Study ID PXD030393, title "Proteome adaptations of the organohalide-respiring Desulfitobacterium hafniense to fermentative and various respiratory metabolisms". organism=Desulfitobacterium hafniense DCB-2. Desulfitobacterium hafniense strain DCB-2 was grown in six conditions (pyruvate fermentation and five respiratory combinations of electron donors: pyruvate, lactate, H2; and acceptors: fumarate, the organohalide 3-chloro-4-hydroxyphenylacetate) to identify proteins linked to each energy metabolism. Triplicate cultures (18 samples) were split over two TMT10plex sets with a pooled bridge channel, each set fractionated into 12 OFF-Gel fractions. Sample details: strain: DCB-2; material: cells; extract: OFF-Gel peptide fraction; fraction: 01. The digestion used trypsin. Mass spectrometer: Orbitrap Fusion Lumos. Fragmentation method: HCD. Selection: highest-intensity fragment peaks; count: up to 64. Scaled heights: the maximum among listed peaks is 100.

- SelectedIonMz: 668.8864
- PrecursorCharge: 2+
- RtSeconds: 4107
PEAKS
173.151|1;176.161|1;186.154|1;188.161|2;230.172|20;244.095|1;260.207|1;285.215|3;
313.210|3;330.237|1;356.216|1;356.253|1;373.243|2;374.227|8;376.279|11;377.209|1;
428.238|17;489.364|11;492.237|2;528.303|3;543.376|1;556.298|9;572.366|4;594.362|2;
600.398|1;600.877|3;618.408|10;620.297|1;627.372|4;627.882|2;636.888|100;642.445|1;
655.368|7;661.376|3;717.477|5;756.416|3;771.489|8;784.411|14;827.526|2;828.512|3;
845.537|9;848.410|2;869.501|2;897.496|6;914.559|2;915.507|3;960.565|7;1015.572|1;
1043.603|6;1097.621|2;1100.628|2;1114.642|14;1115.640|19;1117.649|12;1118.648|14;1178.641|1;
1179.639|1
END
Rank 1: (+229.16)-M(+15.99)DQVELK(+229.16)
How sure: confident, 99%
Other contenders: n/a
PTMs: a TMT 6/10/11-plex tag on the N-terminus, oxidation on M1 and a TMT 6/10/11-plex tag on K7 | Chemical formula: C52[13C]8H103N11[15N]2O18S | Mass error: +8.1 ppm | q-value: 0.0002 | Protein match: DUF4446 domain-containing protein (Dhaf_4951, B8G0K7) | Protein positions: 79-85 | Species: Desulfitobacterium hafniense | Precursor neutral mass: 1335.758 Da | Residues whose order the peaks leave open: none
Peaks accounted for: 376.279 = y_1 | 489.364 = y_2 | 618.408 = y_3 | 717.477 = y_4 | 845.537 = y_5 | 960.565 = y_6 | 377.209 = b_1 | 492.237 = b_2 | 620.297 = b_3 | 848.410 = b_5 | 600.398 = y_3-18 | 827.526 = y_5-18 | 828.512 = y_5-17 | 428.238 = b_2-64 | 556.298 = b_3-64 | 655.368 = b_4-64 | 784.411 = b_5-64 | 897.496 = b_6-64 | 636.888 = parent-64^2 | 230.172 = whole tag